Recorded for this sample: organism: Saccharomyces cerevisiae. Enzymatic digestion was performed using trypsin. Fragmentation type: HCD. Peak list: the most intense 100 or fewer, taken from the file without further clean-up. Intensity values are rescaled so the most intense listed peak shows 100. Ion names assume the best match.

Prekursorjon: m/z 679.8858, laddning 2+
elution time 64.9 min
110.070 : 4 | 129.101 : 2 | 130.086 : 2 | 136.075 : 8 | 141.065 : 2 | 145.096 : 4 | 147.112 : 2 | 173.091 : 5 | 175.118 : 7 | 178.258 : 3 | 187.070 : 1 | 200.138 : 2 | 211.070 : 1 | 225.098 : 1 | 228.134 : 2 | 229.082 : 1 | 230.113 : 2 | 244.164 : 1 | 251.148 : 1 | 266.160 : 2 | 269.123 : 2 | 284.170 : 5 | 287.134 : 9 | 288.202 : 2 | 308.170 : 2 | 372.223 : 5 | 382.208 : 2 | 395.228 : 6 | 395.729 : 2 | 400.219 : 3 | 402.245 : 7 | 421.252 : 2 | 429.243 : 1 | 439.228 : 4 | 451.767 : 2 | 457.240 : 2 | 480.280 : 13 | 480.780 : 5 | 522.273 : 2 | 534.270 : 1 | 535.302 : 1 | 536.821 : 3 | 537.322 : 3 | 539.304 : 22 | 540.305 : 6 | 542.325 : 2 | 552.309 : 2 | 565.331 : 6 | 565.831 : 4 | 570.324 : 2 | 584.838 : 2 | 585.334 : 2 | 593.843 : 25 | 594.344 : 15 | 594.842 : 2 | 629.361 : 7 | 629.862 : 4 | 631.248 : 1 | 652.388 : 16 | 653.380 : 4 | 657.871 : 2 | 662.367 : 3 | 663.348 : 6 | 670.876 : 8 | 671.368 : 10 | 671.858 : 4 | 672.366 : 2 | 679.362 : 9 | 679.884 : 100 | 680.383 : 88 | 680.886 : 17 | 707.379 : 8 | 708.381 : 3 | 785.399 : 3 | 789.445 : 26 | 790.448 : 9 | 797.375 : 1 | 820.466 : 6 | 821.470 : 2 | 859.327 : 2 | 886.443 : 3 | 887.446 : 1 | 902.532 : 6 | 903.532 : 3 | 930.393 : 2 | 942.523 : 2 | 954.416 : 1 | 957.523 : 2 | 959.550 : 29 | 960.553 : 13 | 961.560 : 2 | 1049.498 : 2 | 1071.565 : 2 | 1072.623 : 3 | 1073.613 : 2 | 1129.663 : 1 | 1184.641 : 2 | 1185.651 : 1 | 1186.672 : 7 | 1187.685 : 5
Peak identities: imm H 110.070 | a2 145.096 | b2 173.091 | y1 175.118 | int. NI-CO 200.138 | int. NI 228.134 | b3 230.113 | int. LH 251.148 | b4-H2O 269.123 | b4 287.134 | y2 288.202 | int. GLH 308.170 | a5 372.223 | b5-H2O 382.208 | y6++ 395.228 | y6++ M+1 395.729 | b5 400.219 | y3 402.245 | int. IGLH 421.252 | a6 429.243 | b6-H2O 439.228 | y7++ 451.767 | b6 457.240 | y8++ 480.280 | y8++ M+1 480.780 | y4-NH3 522.273 | y9++ 536.821 | y9++ M+1 537.322 | y4 539.304 | y4 M+1 540.305 | a7 542.325 | b7-H2O 552.309 | y10++ 565.331 | y10++ M+1 565.831 | b7 570.324 | y11++ 593.843 | y11++ M+1 594.344 | y11++ M+2 594.842 | y12++ 629.361 | y12++ M+1 629.862 | y5 652.388 | precursor-H2O++ 670.876 | precursor-NH3++ 671.368 | precursor++ 679.884 | precursor++ M+1 680.383 | precursor++ M+2 680.886 | b8 707.379 | b8 M+1 708.381 | y6 789.445 | y6 M+1 790.448 | b9 820.466 | b9 M+1 821.470 | y7 902.532 | y7 M+1 903.532 | y8-NH3 942.523 | b10 957.523 | y8 959.550 | y8 M+1 960.553 | y8 M+2 961.560 | b11 1071.565 | y10 1129.663 | b12 1184.641 | b12 M+1 1185.651 | y11 1186.672 | y11 M+1 1187.685
Candidates:
1) TAGGIGLHIHNIR: 0.99
Mods: none | Theoretical neutral mass: 1357.7579 Da | Share of listed intensity explained: 86% | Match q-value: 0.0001 | Neutral mass: 1357.757 Da